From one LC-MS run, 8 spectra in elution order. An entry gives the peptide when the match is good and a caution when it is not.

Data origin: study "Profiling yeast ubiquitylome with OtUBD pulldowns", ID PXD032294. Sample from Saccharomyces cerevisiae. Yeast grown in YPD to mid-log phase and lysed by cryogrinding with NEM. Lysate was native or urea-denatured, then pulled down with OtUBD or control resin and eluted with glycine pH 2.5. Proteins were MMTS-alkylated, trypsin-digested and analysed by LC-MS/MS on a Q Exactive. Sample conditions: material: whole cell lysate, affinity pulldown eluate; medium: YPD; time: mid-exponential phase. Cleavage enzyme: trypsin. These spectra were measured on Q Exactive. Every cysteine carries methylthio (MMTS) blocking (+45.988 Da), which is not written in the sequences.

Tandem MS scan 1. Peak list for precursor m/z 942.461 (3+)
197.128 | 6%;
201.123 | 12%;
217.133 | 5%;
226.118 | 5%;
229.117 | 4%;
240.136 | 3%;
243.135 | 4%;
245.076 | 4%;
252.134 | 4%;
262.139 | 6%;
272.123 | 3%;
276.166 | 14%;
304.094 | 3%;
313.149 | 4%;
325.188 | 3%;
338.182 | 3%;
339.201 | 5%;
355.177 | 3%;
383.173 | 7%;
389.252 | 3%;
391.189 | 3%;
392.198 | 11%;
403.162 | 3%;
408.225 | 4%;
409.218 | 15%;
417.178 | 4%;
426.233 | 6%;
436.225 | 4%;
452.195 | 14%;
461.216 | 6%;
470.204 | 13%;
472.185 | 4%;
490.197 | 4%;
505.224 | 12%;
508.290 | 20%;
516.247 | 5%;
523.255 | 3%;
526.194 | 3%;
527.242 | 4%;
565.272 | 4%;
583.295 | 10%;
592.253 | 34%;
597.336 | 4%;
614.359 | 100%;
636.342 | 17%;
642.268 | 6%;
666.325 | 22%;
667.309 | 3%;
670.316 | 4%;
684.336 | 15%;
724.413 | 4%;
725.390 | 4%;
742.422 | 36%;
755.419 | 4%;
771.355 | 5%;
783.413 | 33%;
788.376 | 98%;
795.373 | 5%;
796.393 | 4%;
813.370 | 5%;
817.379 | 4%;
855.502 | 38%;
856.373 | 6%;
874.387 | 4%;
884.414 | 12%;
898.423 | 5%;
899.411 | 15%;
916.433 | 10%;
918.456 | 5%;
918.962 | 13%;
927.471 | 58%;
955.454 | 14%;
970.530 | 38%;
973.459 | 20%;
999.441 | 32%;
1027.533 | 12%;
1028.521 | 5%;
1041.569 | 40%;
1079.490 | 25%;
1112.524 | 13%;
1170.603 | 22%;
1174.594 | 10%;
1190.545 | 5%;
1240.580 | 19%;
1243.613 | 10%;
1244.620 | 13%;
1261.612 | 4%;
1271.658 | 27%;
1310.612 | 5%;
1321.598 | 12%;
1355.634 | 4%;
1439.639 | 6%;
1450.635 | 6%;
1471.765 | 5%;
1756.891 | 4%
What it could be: {"LSHAVQFPFFSIENQYQPVSNEDK isolated at M+1": "99%"}
PTMs: none
Calculated mass: 2823.3504 Da
Share of listed intensity explained: 36%
From protein: Phosphatidylinositol 4,5-bisphosphate-binding protein SLM2 (SLM2, P53955)
Species: Saccharomyces cerevisiae
Measured neutral mass: 2824.361 Da (M+1 peak)
Peak annotations: y2 +DK at 262.139, y3 +E at 391.189, y4 +N at 505.224, y5 +S at 592.253, y7 +PV at 788.376, y8 +Q at 916.433, y9 +Y at 1079.490, y11 +NQ at 1321.598, y12 +E at 1450.635, y15++ +FSI at 899.411, b2 +LS at 201.123, b3 +H at 338.182, b4 +A at 409.218, b5 +V at 508.290, b6 +Q at 636.342, b7 +F at 783.413, b9 +PF at 1027.533, b10 +F at 1174.594, b11 +S at 1261.612, y7-NH3 at 771.355, y8-H2O at 898.423, y10-NH3 at 1190.545, y14-NH3++ at 817.379, b11-H2O at 1243.613, b11-NH3 at 1244.620, a7 at 755.419, int(QPV) at 325.188, int(FPF) at 392.198, int(PVSNE) at 527.242, int(PVSNED) at 642.268

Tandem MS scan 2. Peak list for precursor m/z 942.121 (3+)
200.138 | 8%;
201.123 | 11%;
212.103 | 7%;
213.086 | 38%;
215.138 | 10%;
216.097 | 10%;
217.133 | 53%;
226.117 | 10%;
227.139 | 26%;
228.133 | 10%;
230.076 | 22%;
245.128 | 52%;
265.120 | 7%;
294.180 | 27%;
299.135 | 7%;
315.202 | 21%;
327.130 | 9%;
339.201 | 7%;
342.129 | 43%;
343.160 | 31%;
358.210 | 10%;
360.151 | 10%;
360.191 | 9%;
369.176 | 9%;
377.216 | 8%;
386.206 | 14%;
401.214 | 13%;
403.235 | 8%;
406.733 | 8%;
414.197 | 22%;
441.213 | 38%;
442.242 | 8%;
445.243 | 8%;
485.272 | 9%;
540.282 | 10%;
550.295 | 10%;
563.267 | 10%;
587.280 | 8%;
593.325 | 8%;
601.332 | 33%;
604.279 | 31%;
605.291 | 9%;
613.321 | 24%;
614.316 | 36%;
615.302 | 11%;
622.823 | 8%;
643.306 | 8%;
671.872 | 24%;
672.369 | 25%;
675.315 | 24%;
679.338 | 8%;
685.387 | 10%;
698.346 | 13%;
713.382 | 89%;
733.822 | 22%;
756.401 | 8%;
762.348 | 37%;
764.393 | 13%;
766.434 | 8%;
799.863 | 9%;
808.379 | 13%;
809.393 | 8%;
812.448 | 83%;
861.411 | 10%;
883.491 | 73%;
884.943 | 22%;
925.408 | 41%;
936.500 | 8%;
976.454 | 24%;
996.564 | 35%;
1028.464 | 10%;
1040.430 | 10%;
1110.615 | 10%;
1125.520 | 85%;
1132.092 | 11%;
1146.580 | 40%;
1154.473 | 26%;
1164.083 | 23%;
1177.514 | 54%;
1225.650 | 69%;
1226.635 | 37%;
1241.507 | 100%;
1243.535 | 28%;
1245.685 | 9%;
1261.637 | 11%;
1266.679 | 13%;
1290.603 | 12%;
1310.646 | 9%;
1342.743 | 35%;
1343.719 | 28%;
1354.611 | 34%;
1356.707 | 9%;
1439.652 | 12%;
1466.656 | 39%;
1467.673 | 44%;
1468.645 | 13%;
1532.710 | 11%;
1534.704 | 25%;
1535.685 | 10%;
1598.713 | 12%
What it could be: {"YPQLVYPDLGPLPDEPGYEEFQQK isolated at M+2": "90%"}
PTMs: none
Calculated mass: 2821.3487 Da
Share of listed intensity explained: 12%
From protein: Chromatin structure-remodeling complex subunit RSC2 (RSC2, Q06488)
Species: Saccharomyces cerevisiae
Measured neutral mass: 2823.341 Da (M+2 peak)
Peak annotations: y4 at 550.295, y5 +E at 679.338, y6 +E at 808.379, y8 +GY at 1028.464, y9 +P at 1125.520, y9++ at 563.267, y12++ +PDE at 733.822, b5 at 601.332, b6 +Y at 764.393, b10 at 1146.580, b12 +PL at 1356.707, y3-NH3 at 386.206

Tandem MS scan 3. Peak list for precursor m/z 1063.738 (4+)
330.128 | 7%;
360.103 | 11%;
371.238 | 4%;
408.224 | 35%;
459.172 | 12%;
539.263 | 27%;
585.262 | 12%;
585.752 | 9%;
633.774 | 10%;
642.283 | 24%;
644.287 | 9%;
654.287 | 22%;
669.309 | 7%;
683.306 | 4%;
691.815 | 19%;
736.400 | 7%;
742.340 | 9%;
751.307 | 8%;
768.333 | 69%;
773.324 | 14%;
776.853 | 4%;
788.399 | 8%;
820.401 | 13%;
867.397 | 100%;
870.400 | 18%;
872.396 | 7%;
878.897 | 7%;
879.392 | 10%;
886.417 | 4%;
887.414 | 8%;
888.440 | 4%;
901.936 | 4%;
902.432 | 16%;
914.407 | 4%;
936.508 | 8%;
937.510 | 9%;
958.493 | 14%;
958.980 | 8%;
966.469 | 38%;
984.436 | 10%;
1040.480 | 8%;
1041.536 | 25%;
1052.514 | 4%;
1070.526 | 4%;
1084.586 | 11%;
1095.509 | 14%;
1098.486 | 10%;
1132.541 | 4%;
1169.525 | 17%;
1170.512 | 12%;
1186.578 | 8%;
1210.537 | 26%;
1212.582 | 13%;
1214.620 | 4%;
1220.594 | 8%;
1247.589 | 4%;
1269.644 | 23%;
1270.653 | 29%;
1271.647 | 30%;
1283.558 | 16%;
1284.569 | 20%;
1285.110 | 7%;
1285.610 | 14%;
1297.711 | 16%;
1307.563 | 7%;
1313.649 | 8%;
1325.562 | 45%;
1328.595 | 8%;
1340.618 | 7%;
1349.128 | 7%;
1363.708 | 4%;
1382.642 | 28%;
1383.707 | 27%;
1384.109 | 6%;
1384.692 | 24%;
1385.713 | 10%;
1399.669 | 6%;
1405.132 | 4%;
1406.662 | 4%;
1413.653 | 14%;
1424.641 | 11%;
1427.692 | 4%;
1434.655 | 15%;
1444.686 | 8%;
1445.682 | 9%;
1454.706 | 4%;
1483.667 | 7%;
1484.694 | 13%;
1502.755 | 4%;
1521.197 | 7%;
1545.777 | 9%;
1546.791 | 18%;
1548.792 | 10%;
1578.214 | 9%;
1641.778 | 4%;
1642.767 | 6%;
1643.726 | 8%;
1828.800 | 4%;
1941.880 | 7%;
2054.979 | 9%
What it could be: {"ISESTHNTNNANVTSADALIKEQEEEVDDEVVNDMFGGK isolated at M+2": "99%"}
PTMs: none
Calculated mass: 4248.9241 Da
Share of listed intensity explained: 55%
From protein: Eukaryotic peptide chain release factor GTP-binding subunit (SUP35, P05453)
Species: Saccharomyces cerevisiae
Measured neutral mass: 4250.923 Da (M+2 peak)
Peak annotations: y4 at 408.224, y5 +M at 539.263, y6 +D at 654.287, y7 +N at 768.333, y8 +V at 867.397, y9 +V at 966.469, y10 +E at 1095.509, y11 +D at 1210.537, y12 +D at 1325.562, y13 +V at 1424.641, y22++ at 1247.589, y24++ +AD at 1340.618, y26++ +TS at 1434.655, b8 at 870.400, b9 +N at 984.436, b10 +N at 1098.486, b11 +A at 1169.525, b11++ at 585.262, b12 +N at 1283.558, b12++ at 642.283, b13 +V at 1382.642, b13++ at 691.815, b14 +T at 1483.667, b14++ at 742.340, b17++ +SAD at 878.897, b18++ +A at 914.407, b25++ at 1349.128, b26++ +E at 1413.653, b29++ +VDD at 1578.214, y7-NH3 at 751.307, y12-H2O at 1307.563, b12-NH3++ at 633.774, b13-NH3++ at 683.306, b15-H2O++ at 776.853, b26-NH3++ at 1405.132, int(VDD) at 330.128, int(DDE) at 360.103, int(EVDD) at 459.172, b17++ isotope at 879.392, b12 isotope at 1284.569

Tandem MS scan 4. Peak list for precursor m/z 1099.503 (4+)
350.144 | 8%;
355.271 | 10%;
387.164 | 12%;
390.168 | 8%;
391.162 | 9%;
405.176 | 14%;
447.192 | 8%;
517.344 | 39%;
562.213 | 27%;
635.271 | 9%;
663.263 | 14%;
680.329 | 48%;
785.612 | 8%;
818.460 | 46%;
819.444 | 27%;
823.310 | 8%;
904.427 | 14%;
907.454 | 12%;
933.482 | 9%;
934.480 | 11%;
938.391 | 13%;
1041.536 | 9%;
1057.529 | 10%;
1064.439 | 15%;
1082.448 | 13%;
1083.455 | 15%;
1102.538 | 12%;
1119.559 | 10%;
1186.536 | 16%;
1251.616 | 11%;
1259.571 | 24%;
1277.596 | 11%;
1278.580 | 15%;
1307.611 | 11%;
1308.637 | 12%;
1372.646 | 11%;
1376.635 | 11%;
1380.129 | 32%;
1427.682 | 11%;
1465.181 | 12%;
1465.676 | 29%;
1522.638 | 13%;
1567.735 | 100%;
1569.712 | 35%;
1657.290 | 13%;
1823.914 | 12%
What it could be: {"DGPYETFQGSPASQGILQFDMWDQKPYGMWDWDTLRK isolated at M+1": "75%", "DGPYETFQGSPASQ[+0.9840]GILQFDMWDQKPYGMWDWDTLRK": "10%"}
Either deamidation, or the instrument picked a heavier isotope.
From protein: Ribonucleoside-diphosphate reductase large chain 1 (RNR1, P21524)
Species: Saccharomyces cerevisiae
Measured neutral mass: 4393.983 Da (M+1 peak)
Peak annotations under the best match: y4 at 517.344, y6 +WD at 818.460, y7 +D at 933.482, y8 +W at 1119.559, y10 +GM at 1307.611, y12 +PY at 1567.735, y14 +QK at 1823.914, y19++ at 1259.571, y21++ +LQ at 1380.129, y23++ +GI at 1465.181, b5 at 562.213, b6 +T at 663.263, b8 +FQ at 938.391, b10 +GS at 1082.448, b15 at 1522.638, y8-NH3 at 1102.538, y22-H2O++ at 1427.682, b10-H2O at 1064.439, a6 at 635.271, int(PYE) at 390.168, int(QFD) at 391.162, y7 isotope at 934.480, b10 isotope at 1083.455, y23++ isotope at 1465.676

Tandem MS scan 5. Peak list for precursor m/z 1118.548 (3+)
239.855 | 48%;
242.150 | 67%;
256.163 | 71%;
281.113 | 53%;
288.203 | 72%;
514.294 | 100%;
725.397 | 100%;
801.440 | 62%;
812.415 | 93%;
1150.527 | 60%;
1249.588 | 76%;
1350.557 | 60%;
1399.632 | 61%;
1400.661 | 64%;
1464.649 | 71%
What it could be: {"ASTWKPAEDYVLQLATLLQNCM[+15.9949]SPNPEIR isolated at M+3": "60%"}
Measured neutral mass: 3352.622 Da (M+3 peak)
Peak annotations: y2 +IR at 288.203, y4 +PE at 514.294, y6 +PN at 725.397, y7 +S at 812.415, y11 at 1350.557, int(LQ) at 242.150

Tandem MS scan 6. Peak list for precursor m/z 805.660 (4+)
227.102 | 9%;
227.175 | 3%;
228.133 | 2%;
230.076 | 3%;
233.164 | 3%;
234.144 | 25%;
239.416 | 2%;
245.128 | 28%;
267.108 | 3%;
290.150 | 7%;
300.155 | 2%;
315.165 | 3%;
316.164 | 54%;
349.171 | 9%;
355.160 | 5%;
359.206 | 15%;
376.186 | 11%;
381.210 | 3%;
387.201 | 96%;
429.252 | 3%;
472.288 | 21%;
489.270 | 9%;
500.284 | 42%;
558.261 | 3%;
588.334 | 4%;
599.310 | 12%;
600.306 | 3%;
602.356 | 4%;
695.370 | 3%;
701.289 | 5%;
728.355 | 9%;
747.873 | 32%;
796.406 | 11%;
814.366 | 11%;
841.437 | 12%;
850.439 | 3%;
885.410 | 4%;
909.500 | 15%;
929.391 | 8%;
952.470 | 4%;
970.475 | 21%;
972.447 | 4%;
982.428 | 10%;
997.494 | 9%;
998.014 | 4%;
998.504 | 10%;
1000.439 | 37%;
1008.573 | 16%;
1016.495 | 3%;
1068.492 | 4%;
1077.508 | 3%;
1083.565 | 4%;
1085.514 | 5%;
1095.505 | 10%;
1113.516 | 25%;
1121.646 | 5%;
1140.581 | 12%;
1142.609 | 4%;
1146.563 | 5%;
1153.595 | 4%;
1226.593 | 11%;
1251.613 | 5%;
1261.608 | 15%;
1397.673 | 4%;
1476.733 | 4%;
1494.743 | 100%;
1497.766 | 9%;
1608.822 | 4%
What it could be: {"N[+0.9840]GGLGWDLDAIIPFAAIPEQGIELEHIDSK": "98%"}
PTMs: deamidation on N1
Calculated mass: 3218.6136 Da
Share of listed intensity explained: 74%
From protein: Fatty acid synthase subunit alpha (FAS2, P19097)
Species: Saccharomyces cerevisiae
Measured neutral mass: 3218.611 Da
Peak annotations: y2 +SK at 234.144, y3 +D at 349.171, y5 +HI at 599.310, y5++ at 300.155, y6 +E at 728.355, y7 +L at 841.437, y8 +E at 970.475, y9 +I at 1083.565, y10 +G at 1140.581, y12 +EQ at 1397.673, y13 +P at 1494.743, y13++ at 747.873, b3 +N[+0.9840]GG at 230.076, b7 at 701.289, b8 +L at 814.366, b9 +D at 929.391, b10 +A at 1000.439, b11 +I at 1113.516, b12 +I at 1226.593, y8-H2O at 952.470, y11-NH3 at 1251.613, y13-H2O at 1476.733, b10-H2O at 982.428, b11-H2O at 1095.505, int(PE) at 227.102, int(II) at 227.175, int(GGL) at 228.133, int(PF) at 245.128, int(EH) at 267.108, int(FAA) at 290.150, int(PFA) at 316.164, int(PEQ) at 355.160, int(PFAA) at 387.201, int(PFAAI) at 500.284

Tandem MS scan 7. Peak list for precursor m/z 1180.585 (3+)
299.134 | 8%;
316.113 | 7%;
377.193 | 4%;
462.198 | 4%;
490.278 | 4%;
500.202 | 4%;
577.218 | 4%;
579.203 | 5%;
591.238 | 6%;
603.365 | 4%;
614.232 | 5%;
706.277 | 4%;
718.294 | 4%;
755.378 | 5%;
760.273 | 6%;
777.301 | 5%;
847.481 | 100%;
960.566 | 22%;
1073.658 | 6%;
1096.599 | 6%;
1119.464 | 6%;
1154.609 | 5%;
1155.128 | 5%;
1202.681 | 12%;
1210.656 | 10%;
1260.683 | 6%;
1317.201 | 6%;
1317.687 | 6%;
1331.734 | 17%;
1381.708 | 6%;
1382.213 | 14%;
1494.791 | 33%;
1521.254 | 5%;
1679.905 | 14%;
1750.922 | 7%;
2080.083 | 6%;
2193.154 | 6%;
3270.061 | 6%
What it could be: {"AEDPSNYENVIDIAEQAGKYEELIPFLLMAR isolated at M+1": "85%", "AEDPSNYENVIDIAEQ[+0.9840]AGKYEELIPFLLMAR": "10%", "AEDPSNYEN[+0.9840]VIDIAEQAGKYEELIPFLLMAR": "5%"}
Either deamidation, or the instrument picked a heavier isotope.
PTMs: none
Calculated mass: 3537.7338 Da
Share of listed intensity explained: 82%
From protein: Clathrin heavy chain (CHC1, P22137)
Species: Saccharomyces cerevisiae
Measured neutral mass: 3538.733 Da (M+1 peak)
Peak annotations under the best match: y3 +MAR at 377.193, y4 +L at 490.278, y5 +L at 603.365, y7 +PF at 847.481, y8 +I at 960.566, y9 +L at 1073.658, y10 +E at 1202.681, y11 +E at 1331.734, y12 +Y at 1494.791, y14 +GK at 1679.905, y15 +A at 1750.922, y19++ at 1096.599, y21++ +ID at 1210.656, y23++ +NV at 1317.201, y24++ +E at 1381.708, b3 +AED at 316.113, b5 +PS at 500.202, b6 +N at 614.232, b7 +Y at 777.301, b10 +ENV at 1119.464, b7-NH3 at 760.273, int(PSN) at 299.134, int(PSNY) at 462.198, int(PSNYE) at 591.238, y24++ isotope at 1382.213

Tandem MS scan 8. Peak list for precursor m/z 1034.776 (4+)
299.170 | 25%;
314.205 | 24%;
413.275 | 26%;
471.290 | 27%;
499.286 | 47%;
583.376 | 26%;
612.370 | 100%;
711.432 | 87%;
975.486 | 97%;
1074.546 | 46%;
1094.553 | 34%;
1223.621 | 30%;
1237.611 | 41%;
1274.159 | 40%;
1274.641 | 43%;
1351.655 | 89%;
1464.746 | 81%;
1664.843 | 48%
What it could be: {"VAQSLIVPTNTGNMYTASVYAAFASLLNYVGSDDLQGKR isolated at M+1": "80%"}
Measured neutral mass: 4135.075 Da (M+1 peak)
Peak annotations: y9 at 975.486, y10 +V at 1074.546, y11 +Y at 1237.611, y12 +N at 1351.655, y13 +L at 1464.746, y15 +SL at 1664.843, y20++ at 1094.553, b3 +VAQ at 299.170, b5 +SL at 499.286, b6 +I at 612.370, b7 +V at 711.432, a5 at 471.290, int(SLI) at 314.205, int(SLIV) at 413.275